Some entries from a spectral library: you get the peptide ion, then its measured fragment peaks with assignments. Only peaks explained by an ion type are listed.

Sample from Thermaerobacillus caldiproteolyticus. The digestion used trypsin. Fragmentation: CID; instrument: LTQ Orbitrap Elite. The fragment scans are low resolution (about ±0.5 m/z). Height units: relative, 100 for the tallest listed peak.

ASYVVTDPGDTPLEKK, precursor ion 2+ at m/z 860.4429
304.02 5 b3-H2O
322.08 4 b3
393.13 4 a4
421.14 11 b4
492.18 5 a5
502.21 5 b5-H2O
520.20 13 b5
603.22 7 b6-H2O
614.45 8 y5
615.27 3 y5 isotope
650.41 4 y12 2+
715.38 17 y6
716.54 3 y6 isotope
718.26 12 b7-H2O
736.32 14 b7
781.43 4 y14 2+
830.29 5 y7
851.47 3 prec-H2O 2+
966.52 6 y9-H2O
984.50 100 y9
985.50 38 y9 isotope
1099.48 10 y10
1100.51 4 y10 isotope
1200.62 21 y11
1201.62 7 y11 isotope
1299.63 7 y12
How sure: 99%

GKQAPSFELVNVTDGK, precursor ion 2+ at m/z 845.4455
301.27 15 y3-H2O
314.16 5 b3
319.02 5 y3
368.10 9 b4-NH3
385.20 27 b4
386.09 5 b4 isotope
420.10 10 y4
633.38 27 y6
634.50 7 y6 isotope
653.32 16 y12 2+
732.43 17 y7
733.48 7 y7 isotope
743.81 8 b14 2+ or y14-H2O 2+
836.53 19 prec-H2O 2+
974.50 12 y9
975.31 5 y9 isotope
1057.56 19 b10
1058.51 8 b10 isotope
1104.62 14 y10-NH3
1121.63 6 y10
1208.76 7 y11
1209.66 5 y11 isotope
1270.70 11 b12
1271.73 11 b12 isotope
1287.68 5 y12-H2O
1288.56 6 y12-NH3
1305.60 100 y12
1306.62 67 y12 isotope
1376.62 29 y13
1377.59 22 y13 isotope
1486.87 9 b14
1487.71 19 y14-NH3
1488.69 13 y14-NH3 isotope
How sure: 99%

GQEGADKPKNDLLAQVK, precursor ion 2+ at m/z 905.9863
355.11 13 b4-NH3
443.18 13 b5
445.11 12 y4
540.08 17 b6-H2O
558.13 26 b6
627.80 30 y11 2+ or b12 2+
671.44 32 y6
684.97 9 y12 2+
748.98 39 y14 2+
766.26 9 b8-NH3
783.50 19 b8 or b15 2+
786.35 11 y7
833.11 47 b16 2+
897.16 53 prec-H2O 2+
1108.63 17 y10-NH3
1123.52 14 b11-NH3
1125.63 100 y10
1126.62 66 y10 isotope
1140.64 29 b11
1141.59 16 b11 isotope
1253.65 58 y11 or b12
1366.65 17 b13
1367.84 18 b13 isotope
1437.80 19 b14
1438.75 19 b14 isotope
How sure: 99%

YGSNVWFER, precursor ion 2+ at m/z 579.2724
221.04 5 b2
304.15 5 y2
405.15 6 b4-NH3
451.23 33 y3
452.38 8 y3 isotope
460.31 11 y7-H2O 2+
503.25 10 b5-H2O
504.22 20 b5-NH3
521.24 27 b5
570.43 76 prec-H2O 2+
637.36 100 y4
638.34 32 y4 isotope
690.33 6 b6-NH3
707.36 6 b6
736.40 14 y5
737.34 5 y5 isotope
850.53 9 y6
851.48 4 y6 isotope
937.54 12 y7
938.52 7 y7 isotope
994.57 8 y8
995.51 4 y8 isotope
How sure: 99%

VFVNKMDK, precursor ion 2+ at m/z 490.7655
147.17 4 y1
219.08 46 a2
247.03 30 b2
262.25 3 y2
346.18 4 b3
367.76 16 y6 2+
393.27 7 y3
441.33 51 y7 2+
521.22 4 y4
588.28 6 b5
617.34 4 y5-H2O
635.31 38 y5
636.29 11 y5 isotope
702.34 2 b6-NH3
716.30 8 y6-H2O
719.38 4 b6
720.53 2 b6 isotope
734.39 100 y6
735.34 36 y6 isotope
834.36 13 b7
881.43 9 y7
882.45 6 y7 isotope
How sure: 99%